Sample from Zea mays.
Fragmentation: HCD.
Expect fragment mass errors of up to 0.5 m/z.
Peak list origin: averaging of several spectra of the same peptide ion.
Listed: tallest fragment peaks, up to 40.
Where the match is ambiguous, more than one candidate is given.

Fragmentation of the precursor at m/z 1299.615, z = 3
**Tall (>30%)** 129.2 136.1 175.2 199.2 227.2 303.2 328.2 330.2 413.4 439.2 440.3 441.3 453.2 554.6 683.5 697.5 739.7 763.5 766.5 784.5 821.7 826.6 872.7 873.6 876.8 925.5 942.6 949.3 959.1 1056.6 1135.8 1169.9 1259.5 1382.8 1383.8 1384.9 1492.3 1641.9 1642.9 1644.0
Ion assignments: y1 175.2 | b2 199.2 | y2 303.2 | b3 328.2 | y3 440.3 | b4 441.3 | b5 554.6 | b6 683.5 | y5 697.5 | b7-18 766.5 | b7 784.5 | y13^2+ 821.7 | y6 826.6 | y7 925.5 | y8 1056.6 | y9 1169.9 | y13 1641.9 | y13 iso1 1642.9
Call: TPEILETIQEETELSEAVN[+0.9840]QPC[+57.0215]NTLMVEWAHQR
Estimated confidence: 0.25
Runners-up: TPEILETIQEETELSEAVNQPC[+57.0215]N[+0.9840]TLMVEWAHQR, probability 0.25; TPEILETIQ[+0.9840]EETELSEAVNQPC[+57.0215]NTLMVEWAHQR, probability 0.25; TPEILETIQEETELSEAVNQ[+0.9840]PC[+57.0215]NTLMVEWAHQR, probability 0.20